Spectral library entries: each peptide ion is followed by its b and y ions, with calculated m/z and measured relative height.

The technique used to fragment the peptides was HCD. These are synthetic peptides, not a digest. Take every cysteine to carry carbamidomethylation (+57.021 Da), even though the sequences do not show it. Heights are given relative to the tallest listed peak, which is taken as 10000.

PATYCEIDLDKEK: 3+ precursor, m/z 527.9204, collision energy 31
147.113 (2700) (y1), 169.097 (2400) (b2), 202.629 (500) (y3++),
270.145 (1200) (b3), 276.155 (700) (y2), 316.684 (1300) (y5++),
374.198 (1100) (y6++), 404.250 (1600) (y3), 430.740 (1100) (y7++),
433.208 (1600) (b4), 495.261 (300) (y8++), 519.277 (2900) (y4),
575.276 (1300) (y9++), 593.239 (1899) (b5), 632.361 (3000) (y5),
656.808 (1400) (y10++), 707.332 (3301) (y11++), 722.281 (4800) (b6),
742.851 (3101) (y12++), 747.388 (10000) (y6), 835.365 (300) (b7),
860.472 (2300) (y7), 950.392 (700) (b8), 989.515 (1000) (y8),
1149.546 (800) (y9)

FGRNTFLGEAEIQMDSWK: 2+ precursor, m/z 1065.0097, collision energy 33
147.113 (4600) (y1), 333.192 (5200) (y2), 420.224 (10000) (y3),
535.251 (5000) (y4), 547.275 (1100) (b10++), 576.289 (700) (b5),
611.796 (3501) (b11++), 666.292 (5098) (y5), 794.350 (2800) (y6),
836.441 (3999) (b7), 893.463 (1300) (b8), 907.434 (3401) (y7),
991.957 (700) (b17++), 1022.505 (5400) (b9), 1036.477 (900) (y8),
1093.542 (1200) (b10), 1107.514 (1300) (y9), 1222.585 (6802) (b11),
1293.578 (2000) (y11), 1335.669 (4500) (b12), 1406.662 (1000) (y12),
1463.728 (3101) (b13), 1709.795 (3101) (b15)

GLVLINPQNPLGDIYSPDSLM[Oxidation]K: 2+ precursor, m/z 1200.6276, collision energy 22
270.181 (2100) (b3), 294.148 (700) (y2), 383.265 (5000) (b4),
494.264 (800) (y4), 496.349 (5601) (b5), 610.392 (4900) (b6),
706.344 (5801) (y6), 793.376 (5498) (y7), 895.935 (3101) (y16++),
949.547 (3301) (b9), 952.957 (5098) (y17++), 956.439 (3000) (y8),
1009.499 (1801) (y18++), 1066.041 (4600) (y19++), 1069.523 (2100) (y9),
1115.575 (900) (y20++), 1159.683 (1899) (b11), 1184.550 (700) (y10),
1241.572 (1899) (y11), 1331.732 (700) (b13), 1451.709 (6899) (y13),
1565.752 (800) (y14), 1607.879 (3201) (b15), 1694.911 (2900) (b16),
1790.863 (10000) (y16), 1904.906 (5898) (y17)

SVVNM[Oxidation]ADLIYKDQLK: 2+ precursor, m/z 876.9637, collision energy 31
147.113 (2700) (y1), 187.108 (10000) (b2), 260.197 (1700) (y2),
286.176 (2000) (b3), 388.255 (1700) (y3), 400.219 (1200) (b4),
503.282 (3701) (y4), 631.377 (3201) (y5), 677.358 (1899) (y11++),
733.319 (900) (b7), 734.379 (2400) (y12++), 783.913 (2400) (y13++),
794.441 (9502) (y6), 907.525 (4500) (y7), 1020.609 (4500) (y8),
1135.636 (4800) (y9), 1206.673 (4900) (y10), 1353.708 (1600) (y11),
1467.751 (2000) (y12), 1566.820 (1100) (y13)